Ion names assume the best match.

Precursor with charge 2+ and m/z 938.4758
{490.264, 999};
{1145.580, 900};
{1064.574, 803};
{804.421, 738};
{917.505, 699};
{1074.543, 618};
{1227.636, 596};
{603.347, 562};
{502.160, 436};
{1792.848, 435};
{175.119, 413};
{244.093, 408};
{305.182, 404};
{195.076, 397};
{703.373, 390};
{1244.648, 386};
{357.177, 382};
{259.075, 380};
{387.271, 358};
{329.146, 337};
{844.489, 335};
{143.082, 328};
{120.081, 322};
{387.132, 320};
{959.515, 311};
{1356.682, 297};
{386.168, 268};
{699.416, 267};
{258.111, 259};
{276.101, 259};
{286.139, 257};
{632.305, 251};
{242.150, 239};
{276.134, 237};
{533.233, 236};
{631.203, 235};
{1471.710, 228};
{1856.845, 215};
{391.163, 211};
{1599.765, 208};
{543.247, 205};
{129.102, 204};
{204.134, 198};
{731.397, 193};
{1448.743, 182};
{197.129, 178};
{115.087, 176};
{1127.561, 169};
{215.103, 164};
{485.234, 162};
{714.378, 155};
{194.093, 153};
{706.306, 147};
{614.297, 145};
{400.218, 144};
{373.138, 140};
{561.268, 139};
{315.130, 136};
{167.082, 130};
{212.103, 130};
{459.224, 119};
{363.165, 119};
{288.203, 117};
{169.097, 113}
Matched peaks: 204.134: y_2 +GK, 305.182: y_3 +T, 490.264: y_5 +GQ, 603.347: y_6 +I, 844.489: y_8 +LQ, 959.515: y_9 +D, 1074.543: y_10 +N(+0.98), 1145.580: y_11 +A, 1244.648: y_12 +V, 1448.743: y_14 +GF, 143.082: b_2 +AA, 242.150: b_3 +V, 357.177: b_4 +D, 485.234: b_6 +AG, 632.305: b_7 +F, 129.102: y_1-18, 714.378: y_7-17, 1127.561: y_11-18, 614.297: b_7-18, 115.087: a_2, 215.103: VD internal, 244.093: DAG internal, 276.134: AGF internal, 286.139: AVD internal, 391.163: DAGF internal, 400.218: IGQT internal, 120.081: imm(F)
What it could be:
* AAVDAGFVAN(+0.98)DLQIGQTGK: confident
PTMs: deamidation on N10
Formula: C81H130N22O29
Calculated monoisotopic mass: 1874.9374 Da
Observed mass: 1874.937 Da

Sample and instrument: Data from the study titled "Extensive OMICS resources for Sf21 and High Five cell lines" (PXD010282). The study's record names Spodoptera frugiperda and Trichoplusia ni. The sample: strain: Sf21; material: cells; extract: tryptic peptides, high pH reversed-phase prefractionated; method: MaxQuant Andromeda peak list, HCD FTMS. Peptides were produced with trypsin as the protease. The peak lists were processed by MaxQuant, which moves fragments of known charge to their 1+ m/z.